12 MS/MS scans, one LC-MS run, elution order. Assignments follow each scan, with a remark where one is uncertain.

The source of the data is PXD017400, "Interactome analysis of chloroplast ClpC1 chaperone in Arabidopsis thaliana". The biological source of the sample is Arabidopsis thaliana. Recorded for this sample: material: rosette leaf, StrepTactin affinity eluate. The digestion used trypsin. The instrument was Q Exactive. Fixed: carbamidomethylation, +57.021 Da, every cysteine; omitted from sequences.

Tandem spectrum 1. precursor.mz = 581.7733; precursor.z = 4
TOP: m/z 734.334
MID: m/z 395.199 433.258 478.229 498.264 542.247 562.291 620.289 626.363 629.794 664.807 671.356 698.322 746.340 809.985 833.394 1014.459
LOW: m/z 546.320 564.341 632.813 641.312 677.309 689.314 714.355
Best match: HTGVM(ox)VGMGQKDAYVGDEAQSK (prob. 0.90)
Cleavages seen: 10 of 21
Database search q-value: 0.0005
Precursor neutral mass: 2323.064 Da
Order not shown by the fragments: H1-V4, M8-Q10, K11-A13, E18-K22
Fragment annotation: 734.33 y7, 542.25 b5, 664.81 b13++, 395.20 b4, 746.34 b14++, 1014.46 b10, 562.29 y5, 620.29 b12-H2O++, 698.32 b7, 833.39 y8, 478.23 internal KDAY, 641.31 b6, 677.31 y6

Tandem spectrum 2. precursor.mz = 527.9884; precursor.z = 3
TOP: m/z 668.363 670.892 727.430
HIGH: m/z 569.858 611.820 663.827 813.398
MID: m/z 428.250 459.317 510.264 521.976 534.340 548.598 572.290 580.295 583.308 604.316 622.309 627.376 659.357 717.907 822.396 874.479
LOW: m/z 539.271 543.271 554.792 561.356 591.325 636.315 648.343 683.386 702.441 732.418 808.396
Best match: KLSDAPLAIVDKRR (prob. 0.90)
Cleavages seen: 6 of 13
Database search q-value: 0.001
Precursor neutral mass: 1580.943 Da
Order not shown by the fragments: P6-D11, K12-R14
Fragment annotation: 670.89 y12++, 727.43 y13++, 569.86 y10++, 534.34 y9++, 627.38 y11++, 459.32 y3

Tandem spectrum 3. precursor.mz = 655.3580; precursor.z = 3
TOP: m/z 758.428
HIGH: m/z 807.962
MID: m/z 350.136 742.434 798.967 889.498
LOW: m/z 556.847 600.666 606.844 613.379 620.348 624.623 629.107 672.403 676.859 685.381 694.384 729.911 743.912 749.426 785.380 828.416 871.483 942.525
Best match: DAYVGDEAQSKRGILTLK (prob. 0.90)
Cleavages seen: 5 of 17
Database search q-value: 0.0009
Precursor neutral mass: 1963.052 Da
Order not shown by the fragments: D1-A2, E7-K18
Fragment annotation: 758.43 y14++, 807.96 y15++, 889.50 y16++, 350.14 b3, 798.97 y15-H2O++, 672.40 y12++, 749.43 y14-H2O++, 729.91 y13++

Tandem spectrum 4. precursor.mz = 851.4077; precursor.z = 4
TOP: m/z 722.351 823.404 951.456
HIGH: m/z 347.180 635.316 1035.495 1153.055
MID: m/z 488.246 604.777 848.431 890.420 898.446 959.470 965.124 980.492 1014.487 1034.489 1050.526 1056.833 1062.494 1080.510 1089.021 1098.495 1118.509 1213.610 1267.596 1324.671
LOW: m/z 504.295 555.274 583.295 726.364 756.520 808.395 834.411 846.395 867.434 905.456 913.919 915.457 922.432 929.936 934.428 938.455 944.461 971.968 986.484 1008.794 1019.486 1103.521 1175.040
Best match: FAQYTGANAIAGRHTPGTFTNQM(ox)QTSFSEPR (prob. 0.90)
Cleavages seen: 10 of 30
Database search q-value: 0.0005
Precursor neutral mass: 3401.602 Da
Order not shown by the fragments: F1-Q3, T5-T15, P16-N21, S28-R31
Fragment annotation: 823.40 y7, 951.46 y8, 722.35 y6, 635.32 y5, 1153.06 b22++, 1098.50 y9, 488.25 y4, 1080.51 b21-NH3++, 1089.02 b21++, 1034.49 y9-CH4SO, 890.42 y16-CH4SO++, 848.43 b17-H2O++, 604.78 y10-H2O++, 965.12 y27+++, 1175.04 y21-NH3++, 913.92 y16-NH3++, 1019.49 y28+++, 934.43 y8-NH3, 922.43 y16++, 726.36 b21+++

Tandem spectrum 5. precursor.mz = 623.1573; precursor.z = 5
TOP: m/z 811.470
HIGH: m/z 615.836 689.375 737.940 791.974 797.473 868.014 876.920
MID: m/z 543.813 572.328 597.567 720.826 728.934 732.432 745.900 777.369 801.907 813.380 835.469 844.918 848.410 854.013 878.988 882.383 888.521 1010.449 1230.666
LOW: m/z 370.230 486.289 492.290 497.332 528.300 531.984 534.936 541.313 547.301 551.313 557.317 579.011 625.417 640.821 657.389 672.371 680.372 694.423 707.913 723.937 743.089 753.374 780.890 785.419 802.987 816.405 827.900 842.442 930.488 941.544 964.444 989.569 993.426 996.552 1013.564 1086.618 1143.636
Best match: ARVGLKNPNRPIASFIFSGPTGVGKSELAK (prob. 0.90)
Cleavages seen: 13 of 29
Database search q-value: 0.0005
Precursor neutral mass: 3110.750 Da
Order not shown by the fragments: A1-K6, P8-A13, G22-V23, G24-K25, S26-K30
Fragment annotation: 811.47 b15++, 689.38 y14++, 868.01 b16++, 615.84 y13++, 737.94 b14++, 572.33 y12++, 728.93 b14-H2O++, 732.43 y7, 543.81 y11++, 745.90 y15++, 888.52 y9, 1230.67 y13, 541.31 b15+++, 492.29 b14+++, 1013.56 b19++, 989.57 y10, 625.42 b6, 1143.64 y12, 1086.62 y11, 370.23 b7++, 579.01 b16+++, 941.54 b17++, 486.29 y10-H2O++, 680.37 y14-H2O++, 547.30 y5, 657.39 y6-H2O, 694.42 b13++

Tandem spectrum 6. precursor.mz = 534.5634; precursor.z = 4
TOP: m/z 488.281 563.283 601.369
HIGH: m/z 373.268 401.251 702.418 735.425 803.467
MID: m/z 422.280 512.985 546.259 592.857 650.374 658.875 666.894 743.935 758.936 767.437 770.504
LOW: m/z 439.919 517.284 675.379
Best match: KGVYDPKKLFGVTTLDVVR (prob. 0.90)
Cleavages seen: 5 of 18
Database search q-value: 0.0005
Precursor neutral mass: 2134.224 Da
Order not shown by the fragments: K1-D5, P6-V12, D16-R19
Fragment annotation: 488.28 y4, 563.28 b5, 601.37 y5, 702.42 y6, 803.47 y7, 666.89 b12++, 546.26 b5-NH3, 758.94 b14-H2O++

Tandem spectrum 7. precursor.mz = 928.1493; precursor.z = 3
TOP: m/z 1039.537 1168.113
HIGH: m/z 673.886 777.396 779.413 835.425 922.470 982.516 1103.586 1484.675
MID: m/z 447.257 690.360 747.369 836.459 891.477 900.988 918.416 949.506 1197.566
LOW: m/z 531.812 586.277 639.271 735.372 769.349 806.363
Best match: SSSSVEKNYELPDGQVITIGAERFR (prob. 0.90)
Cleavages seen: 9 of 24
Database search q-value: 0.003
Precursor neutral mass: 2781.426 Da
Order not shown by the fragments: S1-V5, L11-D13, G14-V16, T18-R25
Fragment annotation: 1039.54 y18++, 1168.11 y20++, 1103.59 y19++, 673.89 y12++, 922.47 parent-NH3+++, 982.52 y17++, 900.99 y16++, 836.46 y15++, 949.51 y8, 531.81 y9++

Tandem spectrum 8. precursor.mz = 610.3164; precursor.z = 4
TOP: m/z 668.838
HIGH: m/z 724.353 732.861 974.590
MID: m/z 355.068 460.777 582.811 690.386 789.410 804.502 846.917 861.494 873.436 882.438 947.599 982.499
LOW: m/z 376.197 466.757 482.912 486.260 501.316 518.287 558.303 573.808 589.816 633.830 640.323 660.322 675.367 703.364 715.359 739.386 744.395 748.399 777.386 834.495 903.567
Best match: VFEVSLADLQGDEDNAYRKIR (prob. 0.99)
Cleavages seen: 10 of 20
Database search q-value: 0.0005
Precursor neutral mass: 2437.236 Da
Order not shown by the fragments: V1-V4, S5-L6, N15-R21
Fragment annotation: 668.84 y11++, 732.86 y12++, 724.35 y12-NH3++, 582.81 y9++, 846.92 y14++, 789.41 y13++, 882.44 y15++, 982.50 y17++, 460.78 y7++, 873.44 y15-H2O++, 518.29 y8++, 573.81 y9-H2O++, 640.32 y10++, 660.32 y11-NH3++, 675.37 b6

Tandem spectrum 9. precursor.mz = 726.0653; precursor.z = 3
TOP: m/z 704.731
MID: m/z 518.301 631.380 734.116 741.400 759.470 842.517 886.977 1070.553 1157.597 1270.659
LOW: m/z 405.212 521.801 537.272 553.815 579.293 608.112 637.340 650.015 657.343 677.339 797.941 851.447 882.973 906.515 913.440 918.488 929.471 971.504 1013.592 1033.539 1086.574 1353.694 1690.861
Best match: LDLAGRDLTDSLM(ox)KILTER (prob. 0.90)
Cleavages seen: 8 of 18
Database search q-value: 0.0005
Precursor neutral mass: 2175.174 Da
Order not shown by the fragments: L1-D7, L8-D10, T17-R19
Fragment annotation: 704.73 parent-CH4SO+++, 631.38 y5, 1070.55 b10, 518.30 y4, 842.52 y7-CH4SO, 1157.60 b11, 759.47 y6, 1270.66 b12, 741.40 b7, 553.82 y9++, 906.52 y7, 405.21 y3, 579.29 b11++

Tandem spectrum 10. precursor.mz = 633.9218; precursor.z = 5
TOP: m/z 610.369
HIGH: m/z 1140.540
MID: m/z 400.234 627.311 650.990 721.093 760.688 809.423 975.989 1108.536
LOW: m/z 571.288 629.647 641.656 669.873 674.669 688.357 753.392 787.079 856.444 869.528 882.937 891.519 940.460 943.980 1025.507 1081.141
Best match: RGDNKWVDKIYELM(ox)DAVDDYIPIPQR (prob. 0.90)
Cleavages seen: 11 of 25
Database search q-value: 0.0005
Precursor neutral mass: 3164.573 Da
Order not shown by the fragments: R1-K5, W6-V7, D8-Y11, E12-L13, Y20-I21, P22-I23, P24-R26
Fragment annotation: 610.37 y5, 1140.54 b19++, 975.99 b16++, 627.31 b15+++, 400.23 y3, 650.99 b16+++, 760.69 b19+++, 809.42 b13++, 1025.51 b17++, 940.46 b15++, 688.36 b11++, 882.94 b14++, 571.29 b5, 856.44 b7

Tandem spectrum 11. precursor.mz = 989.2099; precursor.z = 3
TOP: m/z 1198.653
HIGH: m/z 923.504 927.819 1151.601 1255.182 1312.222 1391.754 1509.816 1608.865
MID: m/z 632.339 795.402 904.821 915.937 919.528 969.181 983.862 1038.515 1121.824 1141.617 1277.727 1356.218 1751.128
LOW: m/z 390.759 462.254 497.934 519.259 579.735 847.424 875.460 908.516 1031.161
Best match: AIASNIDANFLKVVSSAIIDKYIGESAR (prob. 0.90)
Cleavages seen: 11 of 27
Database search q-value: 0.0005
Precursor neutral mass: 2964.608 Da
Order not shown by the fragments: A1-S4, D7-V13, S15-I18, G24-R28
Fragment annotation: 1198.65 y22++, 1608.87 y15, 1509.82 y14, 1255.18 y23++, 1312.22 y24++, 923.50 y8, 1151.60 y10, 1038.52 y9, 632.34 y6, 795.40 y7, 519.26 y5, 462.25 y8++

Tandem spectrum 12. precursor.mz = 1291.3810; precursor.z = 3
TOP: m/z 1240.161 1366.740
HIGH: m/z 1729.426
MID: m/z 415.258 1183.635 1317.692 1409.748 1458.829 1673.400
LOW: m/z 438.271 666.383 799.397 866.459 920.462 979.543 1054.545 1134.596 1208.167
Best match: VGVAGVM(ox)SHISTGGGASLELLEGKVLPGVIALDEAIPVTV (prob. 0.60) or something else (prob. 0.40)
Precursor neutral mass: 3871.121 Da
Fragment annotation: 1240.16 b26++, 1366.74 b29++, 1729.43 b36++, 415.26 y4, 1183.64 b25++, 920.46 b20++, 1054.55 b11, 799.40 b18++, 438.27 internal PGVIA